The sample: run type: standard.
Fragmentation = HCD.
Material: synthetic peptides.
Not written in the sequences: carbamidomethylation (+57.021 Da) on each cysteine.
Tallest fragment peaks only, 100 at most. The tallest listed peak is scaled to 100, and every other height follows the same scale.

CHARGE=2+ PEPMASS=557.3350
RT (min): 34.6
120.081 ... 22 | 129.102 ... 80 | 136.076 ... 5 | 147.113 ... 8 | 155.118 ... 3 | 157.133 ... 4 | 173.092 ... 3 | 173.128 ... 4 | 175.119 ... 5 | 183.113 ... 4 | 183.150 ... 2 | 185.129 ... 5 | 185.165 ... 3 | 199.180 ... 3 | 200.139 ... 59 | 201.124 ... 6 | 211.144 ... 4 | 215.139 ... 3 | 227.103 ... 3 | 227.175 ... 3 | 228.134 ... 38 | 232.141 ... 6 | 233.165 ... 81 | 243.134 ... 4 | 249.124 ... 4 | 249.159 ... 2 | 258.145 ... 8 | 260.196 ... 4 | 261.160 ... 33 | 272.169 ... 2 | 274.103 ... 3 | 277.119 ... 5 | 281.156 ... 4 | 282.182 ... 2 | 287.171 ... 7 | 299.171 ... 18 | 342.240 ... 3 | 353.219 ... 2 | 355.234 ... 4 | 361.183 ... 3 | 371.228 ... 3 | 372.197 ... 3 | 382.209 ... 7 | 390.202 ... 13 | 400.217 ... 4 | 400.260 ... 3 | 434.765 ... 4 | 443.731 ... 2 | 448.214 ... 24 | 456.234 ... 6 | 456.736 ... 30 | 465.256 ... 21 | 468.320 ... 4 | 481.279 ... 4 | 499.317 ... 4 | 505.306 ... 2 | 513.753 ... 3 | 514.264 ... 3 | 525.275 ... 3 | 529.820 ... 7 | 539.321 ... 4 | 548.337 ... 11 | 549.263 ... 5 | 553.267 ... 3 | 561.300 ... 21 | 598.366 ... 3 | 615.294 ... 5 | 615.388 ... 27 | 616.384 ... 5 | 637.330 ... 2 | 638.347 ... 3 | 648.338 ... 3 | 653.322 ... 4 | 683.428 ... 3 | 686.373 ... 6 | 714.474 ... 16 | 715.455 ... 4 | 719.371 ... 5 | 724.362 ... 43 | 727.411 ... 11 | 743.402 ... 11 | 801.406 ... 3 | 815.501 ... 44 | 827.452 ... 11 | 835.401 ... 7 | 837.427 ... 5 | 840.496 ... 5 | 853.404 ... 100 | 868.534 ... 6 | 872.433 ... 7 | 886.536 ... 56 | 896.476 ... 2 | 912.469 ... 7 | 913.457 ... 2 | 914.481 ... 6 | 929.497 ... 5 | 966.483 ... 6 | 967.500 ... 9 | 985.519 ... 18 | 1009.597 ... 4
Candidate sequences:
1. NLATVGGQIIK - secure, 99%
PTMs: none
Calculated mass: 1112.6554 Da
Share of listed intensity explained: 38%
Backbone bonds with an ion: 6 of 10
Precursor neutral mass: 1112.655 Da
Order not fixed by the main ion series: N1-L2, G6-I9
Assigned peaks: 147.113 -> y_1 +K | 260.196 -> y_2 +I | 615.388 -> y_6 | 815.501 -> y_8 +TV | 886.536 -> y_9 +A | 228.134 -> b_2 +NL | 299.171 -> b_3 +A | 400.217 -> b_4 +T | 129.102 -> y_1-H2O | 868.534 -> y_9-H2O | 434.765 -> y_9-H2O++ | 382.209 -> b_4-H2O | 481.279 -> b_5-H2O | 724.362 -> b_8-NH3 | 200.139 -> a_2 | 548.337 -> precursor-H2O++ | 258.145 -> internal-TVG | 355.234 -> internal-QII